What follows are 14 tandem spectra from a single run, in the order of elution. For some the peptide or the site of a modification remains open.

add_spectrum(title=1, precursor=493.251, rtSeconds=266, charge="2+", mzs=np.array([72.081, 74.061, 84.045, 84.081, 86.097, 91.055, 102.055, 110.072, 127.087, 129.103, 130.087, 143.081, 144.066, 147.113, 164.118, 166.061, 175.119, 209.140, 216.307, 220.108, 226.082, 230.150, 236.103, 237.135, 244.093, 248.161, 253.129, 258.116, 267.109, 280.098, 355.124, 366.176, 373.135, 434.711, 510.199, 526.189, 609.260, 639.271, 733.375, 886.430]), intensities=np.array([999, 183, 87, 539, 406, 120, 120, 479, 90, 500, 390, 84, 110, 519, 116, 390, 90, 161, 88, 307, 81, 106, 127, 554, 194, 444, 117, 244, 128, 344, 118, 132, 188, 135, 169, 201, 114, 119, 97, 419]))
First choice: unassigned
Neutral mass: 984.487 Da

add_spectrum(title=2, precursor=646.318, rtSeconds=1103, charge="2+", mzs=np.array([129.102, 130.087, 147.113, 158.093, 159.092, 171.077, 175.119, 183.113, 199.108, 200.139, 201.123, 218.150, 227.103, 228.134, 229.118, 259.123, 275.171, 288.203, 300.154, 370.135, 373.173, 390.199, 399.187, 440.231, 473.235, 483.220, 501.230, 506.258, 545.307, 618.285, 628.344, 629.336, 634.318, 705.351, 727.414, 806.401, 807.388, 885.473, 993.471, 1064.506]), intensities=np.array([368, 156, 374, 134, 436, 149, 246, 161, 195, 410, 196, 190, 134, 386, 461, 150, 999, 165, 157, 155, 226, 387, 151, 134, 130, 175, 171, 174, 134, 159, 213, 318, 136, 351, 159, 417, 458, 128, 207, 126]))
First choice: IN[Deamidated]AWTAQSNSAK
Match probability: 80%
Neutral mass: 1290.621 Da
Fragment ions:
  129.10 y1-H2O
  130.09 y1-NH3
  147.11 y1
  159.09 imm(W)
  200.14 y2-H2O
  201.12 a2
  218.15 y2
  229.12 b2
  300.15 b3
  506.26 y5
  634.32 y6
  705.35 y7
  806.40 y8

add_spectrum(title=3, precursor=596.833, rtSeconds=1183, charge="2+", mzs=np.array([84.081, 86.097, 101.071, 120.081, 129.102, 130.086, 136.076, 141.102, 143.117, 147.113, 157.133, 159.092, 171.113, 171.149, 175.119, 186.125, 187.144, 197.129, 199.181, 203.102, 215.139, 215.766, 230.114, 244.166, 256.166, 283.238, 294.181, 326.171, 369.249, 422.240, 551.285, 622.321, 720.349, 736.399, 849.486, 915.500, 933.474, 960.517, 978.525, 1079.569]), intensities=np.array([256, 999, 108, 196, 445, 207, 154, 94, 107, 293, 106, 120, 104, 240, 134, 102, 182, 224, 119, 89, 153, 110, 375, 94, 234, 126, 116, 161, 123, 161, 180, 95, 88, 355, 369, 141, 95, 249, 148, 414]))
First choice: ITEIK[Carbamidomethyl]EGAFK
Match probability: 50%
Other candidates: ITEIKE[Carbamidomethyl]GAFK, 25%
Positional isomers that this scan does not fully resolve.
Neutral mass: 1191.651 Da
Fragment ions, taking the likeliest candidate:
  84.08 imm(K-NH3)
  86.10 imm(L/I)
  120.08 imm(F)
  129.10 y1-H2O
  130.09 y1-NH3
  147.11 y1
  187.14 a2
  197.13 b2-H2O
  215.14 b2
  294.18 y2
  326.17 b3-H2O
  422.24 y4
  551.29 y5
  736.40 y6
  849.49 y7
  960.52 y8-H2O
  978.53 y8
  1079.57 y9

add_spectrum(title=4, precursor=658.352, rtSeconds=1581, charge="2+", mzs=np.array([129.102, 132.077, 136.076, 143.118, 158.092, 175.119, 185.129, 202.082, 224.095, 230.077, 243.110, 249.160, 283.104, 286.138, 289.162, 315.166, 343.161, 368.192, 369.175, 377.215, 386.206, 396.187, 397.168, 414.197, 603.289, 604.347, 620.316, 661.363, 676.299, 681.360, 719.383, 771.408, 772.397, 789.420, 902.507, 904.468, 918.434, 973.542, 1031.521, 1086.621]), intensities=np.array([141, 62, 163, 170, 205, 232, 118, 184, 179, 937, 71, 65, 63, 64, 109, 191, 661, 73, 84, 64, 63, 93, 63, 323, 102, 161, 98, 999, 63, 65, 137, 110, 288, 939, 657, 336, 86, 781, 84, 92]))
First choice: [Carbamidomethyl]-GDIALQGGGLTTR
Match probability: 65%
Neutral mass: 1314.689 Da
Fragment ions:
  158.09 y1-NH3
  175.12 y1
  185.13 internal IA
  202.08 a2
  230.08 b2
  243.11 internal QGG
  315.17 a3
  343.16 b3
  377.22 y3
  386.21 y8-H2O 2+
  396.19 b4-H2O
  414.20 b4
  604.35 y6
  661.36 y7
  771.41 y8-H2O
  772.40 y8-NH3
  789.42 y8
  902.51 y9
  973.54 y10
  1086.62 y11

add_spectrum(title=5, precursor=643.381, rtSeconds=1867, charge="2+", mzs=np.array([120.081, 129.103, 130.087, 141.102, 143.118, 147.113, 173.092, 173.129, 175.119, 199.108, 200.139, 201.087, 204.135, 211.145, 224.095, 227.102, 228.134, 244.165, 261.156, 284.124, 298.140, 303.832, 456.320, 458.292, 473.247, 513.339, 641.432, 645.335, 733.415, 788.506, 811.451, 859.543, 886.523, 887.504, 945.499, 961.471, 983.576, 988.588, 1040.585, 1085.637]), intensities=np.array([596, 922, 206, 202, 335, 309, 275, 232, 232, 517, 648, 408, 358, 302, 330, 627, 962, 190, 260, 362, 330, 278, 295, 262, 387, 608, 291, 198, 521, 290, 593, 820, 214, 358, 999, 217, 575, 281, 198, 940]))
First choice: ISPEAFK[Carbamidomethyl]PLVK
Match probability: 70%
Neutral mass: 1284.747 Da
Fragment ions:
  120.08 imm(F)
  129.10 y1-H2O
  130.09 y1-NH3
  147.11 y1
  173.13 a2
  298.14 internal PEA
  456.32 y4
  641.43 y5
  645.34 b6
  788.51 y6
  859.54 y7
  988.59 y8
  1040.59 b9
  1085.64 y9

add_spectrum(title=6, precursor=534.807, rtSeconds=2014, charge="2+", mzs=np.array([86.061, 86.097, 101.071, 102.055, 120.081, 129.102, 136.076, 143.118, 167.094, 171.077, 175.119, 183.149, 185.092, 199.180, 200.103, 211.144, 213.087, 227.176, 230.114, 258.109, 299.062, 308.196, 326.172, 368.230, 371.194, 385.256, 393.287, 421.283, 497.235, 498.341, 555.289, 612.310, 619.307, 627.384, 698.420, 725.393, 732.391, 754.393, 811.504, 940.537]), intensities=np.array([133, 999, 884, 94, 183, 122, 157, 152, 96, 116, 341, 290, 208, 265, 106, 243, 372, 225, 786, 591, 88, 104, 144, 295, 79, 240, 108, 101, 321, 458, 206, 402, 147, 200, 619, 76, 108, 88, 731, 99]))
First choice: [Carbamidomethyl]-AELAELPLR
Match probability: 70%
Neutral mass: 1067.599 Da
Fragment ions:
  86.10 imm(L/I)
  101.07 a1
  102.06 imm(E)
  175.12 y1
  183.15 internal LP-CO
  211.14 internal LP
  230.11 a2
  258.11 b2
  368.23 y3-NH3
  371.19 b3
  385.26 y3
  498.34 y4
  627.38 y5
  698.42 y6
  811.50 y7

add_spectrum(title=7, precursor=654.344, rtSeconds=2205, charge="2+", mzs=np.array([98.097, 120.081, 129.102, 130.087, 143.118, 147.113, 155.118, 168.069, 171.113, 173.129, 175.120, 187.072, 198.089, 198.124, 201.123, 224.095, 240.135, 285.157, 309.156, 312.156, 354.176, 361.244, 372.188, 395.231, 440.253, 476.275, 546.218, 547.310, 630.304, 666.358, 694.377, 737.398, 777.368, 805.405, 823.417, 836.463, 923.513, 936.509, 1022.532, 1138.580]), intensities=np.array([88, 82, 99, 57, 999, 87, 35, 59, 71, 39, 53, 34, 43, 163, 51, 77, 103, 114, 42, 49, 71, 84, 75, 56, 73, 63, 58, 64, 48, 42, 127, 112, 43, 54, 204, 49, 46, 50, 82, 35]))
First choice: [Carbamidomethyl]-LNSIEFADTIK
Match probability: 90%
Theoretical neutral mass: 1306.6769 Da | Cleavages seen: 9 of 10 | Taxon: Mus musculus | Neutral mass: 1306.673 Da
Fragment ions:
  120.08 imm(F)
  129.10 y1-H2O
  130.09 y1-NH3
  143.12 a1
  147.11 y1
  171.11 b1
  173.13 internal SI-CO
  187.07 internal AD
  201.12 internal SI
  285.16 b2
  354.18 b3-H2O
  361.24 y3
  372.19 b3
  476.28 y4
  547.31 y5
  694.38 y6
  805.41 y7-H2O
  823.42 y7
  936.51 y8

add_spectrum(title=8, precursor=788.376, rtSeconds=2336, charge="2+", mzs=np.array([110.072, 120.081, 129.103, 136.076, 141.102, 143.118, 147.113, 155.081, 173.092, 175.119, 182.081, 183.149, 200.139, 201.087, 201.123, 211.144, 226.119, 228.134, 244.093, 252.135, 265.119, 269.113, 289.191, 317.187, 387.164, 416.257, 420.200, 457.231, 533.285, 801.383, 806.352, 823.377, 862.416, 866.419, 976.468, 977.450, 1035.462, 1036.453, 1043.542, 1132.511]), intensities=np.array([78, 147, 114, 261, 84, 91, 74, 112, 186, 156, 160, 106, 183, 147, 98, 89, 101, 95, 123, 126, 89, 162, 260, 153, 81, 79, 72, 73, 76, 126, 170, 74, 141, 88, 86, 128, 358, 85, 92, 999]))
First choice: AEQDAFIHGPQLSY
Match probability: 75%
Neutral mass: 1574.737 Da
Fragment ions:
  110.07 imm(H)
  120.08 imm(F)
  136.08 imm(Y)
  173.09 a2
  182.08 y1
  201.09 b2
  269.11 y2
  420.20 internal HGPQ
  801.38 y7
  1043.54 y9-H2O

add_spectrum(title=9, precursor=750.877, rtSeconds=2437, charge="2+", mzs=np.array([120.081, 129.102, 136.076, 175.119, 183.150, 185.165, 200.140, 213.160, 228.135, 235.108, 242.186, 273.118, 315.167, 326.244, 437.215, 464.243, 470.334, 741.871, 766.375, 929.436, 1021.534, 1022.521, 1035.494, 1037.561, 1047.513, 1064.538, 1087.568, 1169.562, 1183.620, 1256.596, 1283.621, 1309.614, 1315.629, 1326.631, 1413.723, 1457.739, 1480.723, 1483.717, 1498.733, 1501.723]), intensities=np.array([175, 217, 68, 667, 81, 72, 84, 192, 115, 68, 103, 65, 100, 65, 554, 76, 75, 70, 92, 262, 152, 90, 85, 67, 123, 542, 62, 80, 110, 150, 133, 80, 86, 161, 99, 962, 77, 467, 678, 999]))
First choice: [Carbamyl]-AISTRYTLDFDR
Match probability: 85%
Theoretical neutral mass: 1499.7369 Da | Cleavages seen: 6 of 11 | Taxon: Mus musculus | Neutral mass: 1499.739 Da
Fragment ions:
  120.08 imm(F)
  136.08 imm(Y)
  175.12 y1
  200.14 a2
  228.14 b2
  273.12 y2-NH3
  315.17 b3
  437.22 y3
  741.87 parent-H2O 2+
  766.38 y6
  929.44 y7
  1047.51 b9-NH3
  1064.54 b9
  1169.56 y9-NH3
  1256.60 y10-NH3
  1309.61 b11-NH3
  1326.63 b11

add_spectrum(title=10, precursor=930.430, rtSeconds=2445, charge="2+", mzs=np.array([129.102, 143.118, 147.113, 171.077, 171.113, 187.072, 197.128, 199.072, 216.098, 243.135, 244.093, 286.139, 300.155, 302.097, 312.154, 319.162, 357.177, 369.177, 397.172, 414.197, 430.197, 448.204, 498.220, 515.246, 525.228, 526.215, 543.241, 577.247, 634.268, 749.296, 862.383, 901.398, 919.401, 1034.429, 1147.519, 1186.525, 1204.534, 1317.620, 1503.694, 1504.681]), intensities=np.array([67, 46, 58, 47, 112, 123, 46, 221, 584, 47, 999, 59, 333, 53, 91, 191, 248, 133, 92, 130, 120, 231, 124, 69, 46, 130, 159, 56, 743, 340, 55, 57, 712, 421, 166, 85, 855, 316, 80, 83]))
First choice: [Carbamidomethyl]-GELGEIGLDGLDGEEGDK
Match probability: 40%
Other candidates: GE[Carbamidomethyl]LGEIGLDGLDGEEGDK, 15%
Positional isomers that this scan does not fully resolve.
Neutral mass: 1858.845 Da
Fragment ions, taking the likeliest candidate:
  129.10 y1-H2O
  143.12 internal LG-CO
  147.11 y1
  171.11 internal LG
  187.07 internal GE
  216.10 a2
  243.14 internal EL
  244.09 b2
  286.14 internal GLD
  300.16 internal ELG
  302.10 internal DGE
  319.16 y3
  357.18 b3
  414.20 b4
  430.20 y4-H2O
  448.20 y4
  515.25 a5
  525.23 b5-H2O
  543.24 b5
  577.25 y5
  634.27 y6
  749.30 y7
  862.38 y8
  901.40 y9-H2O
  919.40 y9
  1034.43 y10
  1147.52 y11
  1186.53 y12-H2O
  1204.53 y12
  1317.62 y13
  1503.69 y15

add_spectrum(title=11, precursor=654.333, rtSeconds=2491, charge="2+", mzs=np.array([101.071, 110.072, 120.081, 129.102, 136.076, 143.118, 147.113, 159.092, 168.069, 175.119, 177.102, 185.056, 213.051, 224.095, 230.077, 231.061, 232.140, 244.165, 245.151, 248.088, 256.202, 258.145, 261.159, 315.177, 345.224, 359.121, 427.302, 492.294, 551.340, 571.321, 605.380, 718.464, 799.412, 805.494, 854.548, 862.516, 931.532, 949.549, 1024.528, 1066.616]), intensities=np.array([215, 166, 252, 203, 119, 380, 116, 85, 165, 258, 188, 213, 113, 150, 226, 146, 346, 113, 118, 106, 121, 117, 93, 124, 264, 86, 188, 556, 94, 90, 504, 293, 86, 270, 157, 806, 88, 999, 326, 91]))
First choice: DN[Deamidated]QSGSLLFIGR
Match probability: 55%
Other candidates: DNQ[Deamidated]SGSLLFIGR, 40%
Positional isomers that this scan does not fully resolve.
Taxon: Mus musculus | Neutral mass: 1306.651 Da
Fragment ions, taking the likeliest candidate:
  101.07 imm(Q)
  120.08 imm(F)
  175.12 y1
  213.05 b2-H2O
  231.06 b2
  232.14 y2
  258.15 internal GSL
  261.16 internal LF
  345.22 y3
  359.12 b3
  492.29 y4
  605.38 y5
  718.46 y6
  805.49 y7
  862.52 y8
  931.53 y9-H2O
  949.55 y9

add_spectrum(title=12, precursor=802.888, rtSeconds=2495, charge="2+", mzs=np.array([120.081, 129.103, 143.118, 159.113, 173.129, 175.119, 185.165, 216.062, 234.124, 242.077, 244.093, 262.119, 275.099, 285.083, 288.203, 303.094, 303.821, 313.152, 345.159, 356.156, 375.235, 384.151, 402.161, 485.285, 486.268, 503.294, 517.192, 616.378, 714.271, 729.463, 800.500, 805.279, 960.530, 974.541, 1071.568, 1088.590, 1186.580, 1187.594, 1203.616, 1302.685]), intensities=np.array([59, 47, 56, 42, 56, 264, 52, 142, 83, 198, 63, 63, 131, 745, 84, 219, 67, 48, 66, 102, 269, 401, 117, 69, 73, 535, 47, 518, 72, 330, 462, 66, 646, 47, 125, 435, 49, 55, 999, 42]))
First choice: [Carbamyl]-GDSVDQC[Carbamidomethyl]ALIQSIR
Match probability: 90%
Theoretical neutral mass: 1603.7624 Da | Cleavages seen: 12 of 13 | Taxon: Mus musculus | Neutral mass: 1603.761 Da
Fragment ions:
  175.12 y1
  216.06 b2
  244.09 internal DQ
  275.10 a3
  285.08 b3-H2O
  288.20 y2
  303.09 b3
  345.16 internal C[Carbamidomethyl]AL
  375.24 y3
  384.15 b4-H2O
  402.16 b4
  485.29 y4-H2O
  486.27 y4-NH3
  503.29 y4
  517.19 b5
  616.38 y5
  729.46 y6
  800.50 y7
  805.28 b7
  960.53 y8
  1071.57 y9-NH3
  1088.59 y9
  1186.58 y10-NH3
  1187.59 y10-NH3 isotope
  1203.62 y10
  1302.69 y11

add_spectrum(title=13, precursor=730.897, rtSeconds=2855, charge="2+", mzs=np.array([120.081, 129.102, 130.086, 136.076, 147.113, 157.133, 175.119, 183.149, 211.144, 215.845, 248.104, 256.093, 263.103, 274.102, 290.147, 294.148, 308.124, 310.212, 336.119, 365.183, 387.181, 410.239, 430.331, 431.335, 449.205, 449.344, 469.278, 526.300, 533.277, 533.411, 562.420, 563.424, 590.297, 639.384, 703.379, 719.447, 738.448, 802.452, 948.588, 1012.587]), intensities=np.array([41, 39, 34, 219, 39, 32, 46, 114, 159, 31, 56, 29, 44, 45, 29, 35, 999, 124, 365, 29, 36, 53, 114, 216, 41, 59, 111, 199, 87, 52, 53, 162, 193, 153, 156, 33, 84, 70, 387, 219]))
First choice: [Carbamidomethyl]-DYLPLVLGPAAM[Oxidation]K
Match probability: 70%
Neutral mass: 1459.779 Da
Fragment ions:
  129.10 y1-H2O
  130.09 y1-NH3
  136.08 imm(Y)
  147.11 y1
  183.15 internal LP-CO
  211.14 internal LP
  294.15 y2
  308.12 a2
  310.21 internal PLV
  336.12 b2
  365.18 y3
  449.21 b3
  469.28 y5-CH4SO
  526.30 y6-CH4SO
  533.28 y5
  590.30 y6
  639.38 y7-CH4SO
  703.38 y7
  738.45 y8-CH4SO
  802.45 y8
  948.59 y10-CH4SO
  1012.59 y10

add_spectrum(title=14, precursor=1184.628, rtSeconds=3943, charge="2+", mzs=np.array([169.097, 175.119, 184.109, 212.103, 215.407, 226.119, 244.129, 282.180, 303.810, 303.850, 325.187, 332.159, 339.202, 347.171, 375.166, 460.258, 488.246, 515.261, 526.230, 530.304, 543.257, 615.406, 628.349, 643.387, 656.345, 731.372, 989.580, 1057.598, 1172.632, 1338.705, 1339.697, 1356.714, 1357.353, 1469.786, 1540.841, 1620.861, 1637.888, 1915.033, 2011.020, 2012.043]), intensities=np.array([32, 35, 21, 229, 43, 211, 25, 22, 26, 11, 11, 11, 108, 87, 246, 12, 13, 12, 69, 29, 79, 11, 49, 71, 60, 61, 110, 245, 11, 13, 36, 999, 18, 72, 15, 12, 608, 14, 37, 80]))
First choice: [Carbamidomethyl]-VSLPNYPAIPSDATLEIQNLR
Match probability: 70%
Neutral mass: 2367.241 Da
Fragment ions:
  169.10 internal PA
  175.12 y1
  184.11 internal PN-CO
  212.10 internal PN
  226.12 b2-H2O
  244.13 b2
  282.18 internal PAI
  325.19 internal LPN
  332.16 internal YPA
  339.20 b3-H2O
  375.17 internal PNY
  530.30 y4
  543.26 internal PNYPA
  643.39 y5
  656.35 internal PNYPAI
  731.37 b6
  1057.60 y9
  1172.63 y10
  1338.71 y12-H2O
  1339.70 y12-NH3
  1356.71 y12
  1469.79 y13
  1540.84 y14
  1620.86 y15-NH3
  1637.89 y15
  2012.04 y18

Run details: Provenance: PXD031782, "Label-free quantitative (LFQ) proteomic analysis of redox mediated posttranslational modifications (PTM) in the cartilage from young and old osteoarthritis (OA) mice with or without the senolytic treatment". The biological source of the sample is Mus musculus. The study asks whether intra-articular senolytic treatment (UBX0101, a p53/MDM2 interaction inhibitor) changes oxidative post-translational modifications (advanced glycation and lipoxidation end products) and protein abundance in knee joint cartilage of young and aged mice with surgically induced osteoarthritis. Young (10 week) and aged (19 month) male mice received anterior cruciate ligament transection and then vehicle or UBX0101 injections, and cartilage proteins were analysed by label-free proteomics. Sample conditions: strain: C57BL/6; material: knee joint cartilage; health: osteoarthritis (anterior cruciate ligament transection). Protease used: trypsin. What were the spectra measured on? Q Exactive HF.